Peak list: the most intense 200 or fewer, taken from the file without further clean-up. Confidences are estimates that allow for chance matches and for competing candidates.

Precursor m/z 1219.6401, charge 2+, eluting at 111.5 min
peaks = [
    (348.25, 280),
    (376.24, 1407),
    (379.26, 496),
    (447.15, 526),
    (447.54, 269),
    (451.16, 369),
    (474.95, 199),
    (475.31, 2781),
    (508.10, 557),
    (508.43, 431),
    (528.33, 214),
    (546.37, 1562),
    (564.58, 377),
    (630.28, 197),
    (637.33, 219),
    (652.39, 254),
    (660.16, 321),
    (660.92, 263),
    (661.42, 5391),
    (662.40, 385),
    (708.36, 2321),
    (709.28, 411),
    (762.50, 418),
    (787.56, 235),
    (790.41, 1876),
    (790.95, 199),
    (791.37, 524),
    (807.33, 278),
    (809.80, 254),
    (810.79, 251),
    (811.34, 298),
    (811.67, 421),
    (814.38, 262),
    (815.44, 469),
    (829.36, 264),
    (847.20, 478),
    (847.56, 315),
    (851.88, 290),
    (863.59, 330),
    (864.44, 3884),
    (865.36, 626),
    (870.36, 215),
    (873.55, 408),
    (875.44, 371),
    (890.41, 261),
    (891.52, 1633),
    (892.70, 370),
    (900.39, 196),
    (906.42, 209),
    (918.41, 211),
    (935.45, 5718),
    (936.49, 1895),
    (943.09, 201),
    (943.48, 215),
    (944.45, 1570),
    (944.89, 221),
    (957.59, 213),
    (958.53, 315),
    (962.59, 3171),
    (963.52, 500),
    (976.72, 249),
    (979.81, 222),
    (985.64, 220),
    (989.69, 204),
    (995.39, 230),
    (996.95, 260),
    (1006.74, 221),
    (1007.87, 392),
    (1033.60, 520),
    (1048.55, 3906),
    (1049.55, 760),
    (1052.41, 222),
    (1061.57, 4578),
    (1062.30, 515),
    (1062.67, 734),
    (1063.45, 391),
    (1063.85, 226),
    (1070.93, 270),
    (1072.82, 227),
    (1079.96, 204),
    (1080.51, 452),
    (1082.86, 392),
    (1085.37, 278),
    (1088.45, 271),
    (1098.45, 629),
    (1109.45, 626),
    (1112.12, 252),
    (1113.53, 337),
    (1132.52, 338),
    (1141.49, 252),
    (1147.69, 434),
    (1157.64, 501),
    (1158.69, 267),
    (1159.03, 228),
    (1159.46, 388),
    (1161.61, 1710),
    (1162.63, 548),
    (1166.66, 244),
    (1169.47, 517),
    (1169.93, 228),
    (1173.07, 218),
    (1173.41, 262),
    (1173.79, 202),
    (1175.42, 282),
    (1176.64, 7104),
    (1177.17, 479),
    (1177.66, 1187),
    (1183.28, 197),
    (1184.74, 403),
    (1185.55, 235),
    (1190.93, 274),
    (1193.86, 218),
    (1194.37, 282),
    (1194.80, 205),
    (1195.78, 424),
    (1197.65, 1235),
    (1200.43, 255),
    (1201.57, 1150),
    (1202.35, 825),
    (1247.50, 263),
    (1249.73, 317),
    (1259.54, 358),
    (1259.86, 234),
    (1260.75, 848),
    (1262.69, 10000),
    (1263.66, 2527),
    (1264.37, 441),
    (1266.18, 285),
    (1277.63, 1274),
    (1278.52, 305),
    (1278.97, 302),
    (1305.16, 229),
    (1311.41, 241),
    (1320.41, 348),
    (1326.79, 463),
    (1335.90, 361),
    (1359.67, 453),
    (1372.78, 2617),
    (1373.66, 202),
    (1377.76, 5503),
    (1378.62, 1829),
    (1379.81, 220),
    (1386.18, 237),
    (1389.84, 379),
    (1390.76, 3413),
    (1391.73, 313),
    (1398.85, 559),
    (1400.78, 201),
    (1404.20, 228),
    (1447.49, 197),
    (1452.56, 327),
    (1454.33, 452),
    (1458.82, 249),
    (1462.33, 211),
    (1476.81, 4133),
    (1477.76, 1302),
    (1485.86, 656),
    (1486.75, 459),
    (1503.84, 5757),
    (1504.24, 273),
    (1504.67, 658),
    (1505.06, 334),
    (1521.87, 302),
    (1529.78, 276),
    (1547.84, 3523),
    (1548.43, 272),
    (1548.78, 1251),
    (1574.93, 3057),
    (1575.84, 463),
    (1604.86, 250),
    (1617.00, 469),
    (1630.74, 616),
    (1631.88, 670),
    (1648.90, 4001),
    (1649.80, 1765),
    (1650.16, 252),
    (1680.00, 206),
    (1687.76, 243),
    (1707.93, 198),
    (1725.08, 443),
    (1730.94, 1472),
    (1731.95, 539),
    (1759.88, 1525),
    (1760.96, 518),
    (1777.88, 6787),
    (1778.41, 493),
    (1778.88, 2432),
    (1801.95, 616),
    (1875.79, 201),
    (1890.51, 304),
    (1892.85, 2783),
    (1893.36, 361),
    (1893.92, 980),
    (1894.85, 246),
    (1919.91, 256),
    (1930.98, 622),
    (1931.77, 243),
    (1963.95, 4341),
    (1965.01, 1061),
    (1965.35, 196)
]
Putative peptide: (tmtpro)-AVADETAVDTLIAGVAEEFGR (99%)
Modified residues: a TMTpro tag on the N-terminus | Error: -0.2 ppm | Share of listed intensity explained: 72% | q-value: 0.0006 | Source protein: 3-oxoacyl-[acyl-carrier protein] reductase (KY5_7981c, A0A291QMR7) | Location: 64-84 | Observed mass: 2437.266 Da | Residues whose order the peaks leave open: F19-R21
Ion assignments:
ion	m/z
y3	379.26
y5	637.33
y6	708.36
y7	807.33
y8	864.44
y9	935.45
y10	1048.55
y11	1161.61
y12	1262.69
y13	1377.76
y14	1476.81
y15	1547.84
y16	1648.90
y17	1777.88
y18	1892.85
y19	1963.95
b1	376.24
b2	475.31
b3	546.37
b4	661.42
b5	790.41
b6	891.52
b7	962.59
b8	1061.57
b9	1176.64
b10	1277.63
b11	1390.76
b12	1503.84
b13	1574.93
b15	1730.94
b16	1801.95
b17	1930.98
y9-NH3	918.41
y13-H2O	1359.67
y14-H2O	1458.82
y15-H2O	1529.78
y17-H2O	1759.88
b3-H2O	528.33
b6-H2O	873.55
b7-H2O	944.45
b11-H2O	1372.78
b12-H2O	1485.86
a1	348.25
a5	762.50
a6	863.59
a8	1033.60
b4 13C	662.40
y6 13C	709.28
y8 13C	865.36
b6 13C	892.70
y9 13C	936.49
b7 13C	963.52
y10 13C	1049.55
y11 13C	1162.63
y12 13C	1263.66
b10 13C	1278.52
b11-H2O 13C	1373.66
y13 13C	1378.62
b11 13C	1391.73
y14 13C	1477.76
b12-H2O 13C	1486.75
b13 13C	1575.84
y16 13C	1649.80
b15 13C	1731.95
y19 13C	1965.01

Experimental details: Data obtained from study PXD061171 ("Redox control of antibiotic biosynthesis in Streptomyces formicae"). The sample is from Streptomyces formicae. Sample conditions: material: whole-cell biomass; medium: SFM agar; time: 5 days growth. Proteolysis: trypsin. Tandem mass spectra were obtained on Orbitrap Eclipse by means of CID fragmentation. Fragment tolerance: 0.5 m/z.